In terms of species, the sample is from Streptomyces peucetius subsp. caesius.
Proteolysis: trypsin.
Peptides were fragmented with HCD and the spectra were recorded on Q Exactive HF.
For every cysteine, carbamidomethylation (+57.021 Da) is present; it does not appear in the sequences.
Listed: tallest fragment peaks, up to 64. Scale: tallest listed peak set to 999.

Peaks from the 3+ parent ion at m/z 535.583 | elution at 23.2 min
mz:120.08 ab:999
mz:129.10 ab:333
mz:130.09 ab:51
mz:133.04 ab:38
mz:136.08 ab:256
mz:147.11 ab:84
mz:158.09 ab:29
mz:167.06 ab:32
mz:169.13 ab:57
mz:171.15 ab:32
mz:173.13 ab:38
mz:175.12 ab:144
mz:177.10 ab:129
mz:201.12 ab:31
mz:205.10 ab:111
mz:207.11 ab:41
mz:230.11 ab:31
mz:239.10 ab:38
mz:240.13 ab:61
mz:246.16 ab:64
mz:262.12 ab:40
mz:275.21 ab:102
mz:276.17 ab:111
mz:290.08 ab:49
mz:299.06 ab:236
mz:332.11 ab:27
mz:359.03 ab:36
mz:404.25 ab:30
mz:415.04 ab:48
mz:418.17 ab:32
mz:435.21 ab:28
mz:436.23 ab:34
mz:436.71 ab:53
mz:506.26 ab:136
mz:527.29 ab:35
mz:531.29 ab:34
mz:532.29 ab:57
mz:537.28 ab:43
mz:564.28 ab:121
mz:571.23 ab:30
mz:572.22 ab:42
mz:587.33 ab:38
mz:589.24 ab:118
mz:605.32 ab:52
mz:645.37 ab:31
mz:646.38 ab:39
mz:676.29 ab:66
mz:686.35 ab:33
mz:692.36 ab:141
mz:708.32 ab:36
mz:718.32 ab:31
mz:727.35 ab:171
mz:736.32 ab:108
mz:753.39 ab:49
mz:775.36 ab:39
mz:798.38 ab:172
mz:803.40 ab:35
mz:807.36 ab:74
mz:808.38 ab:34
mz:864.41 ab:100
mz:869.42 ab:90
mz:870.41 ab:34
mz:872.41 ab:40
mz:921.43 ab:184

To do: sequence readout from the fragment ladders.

With m/z 535.583 and charge 3+, the precursor has a neutral mass of 1603.727 Da.

y series, read from the C-terminus, starting from water plus a proton (19.018):
y1 147.11: +128.09 = K
y2 275.21: +128.10 = K
y3 404.25: +129.04 = E
y4 564.28: +160.03 = C(+57.02)
y5 727.35: +163.07 = Y
y6 798.38: +71.03 = A
y7 869.42: +71.04 = A
Intact peptide (MH+) less the final y ion: 735.31 = residues left unassigned

The b ladder begins at 1.007 (a proton) and is read from the N-terminus:
b? 589.24: +588.23 = residues left unassigned
b? 736.32: +147.08 = F
b? 807.36: +71.04 = A

Partial sequence: [588.23]FAAYCEKK.

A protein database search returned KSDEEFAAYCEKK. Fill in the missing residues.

KSDEE accounts for the 588.23 gap (calc. 588.239).
Peptide mass: 1603.719 Da (calculated).

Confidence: very high, 99%
Marked peaks: 120.08 F immonium, 129.10 y1-H2O, 130.09 y1-NH3, 133.04 C(cam) immonium, 136.08 Y immonium, 147.11 y1, 275.21 y2, 290.08 int CE, 332.11 int SDE, 404.25 y3, 418.17 int CEK, 564.28 y4, 571.23 b5-H2O, 572.22 b5-NH3, 589.24 b5, 708.32 a6, 727.35 y5, 736.32 b6, 798.38 y6, 807.36 b7, 869.42 y7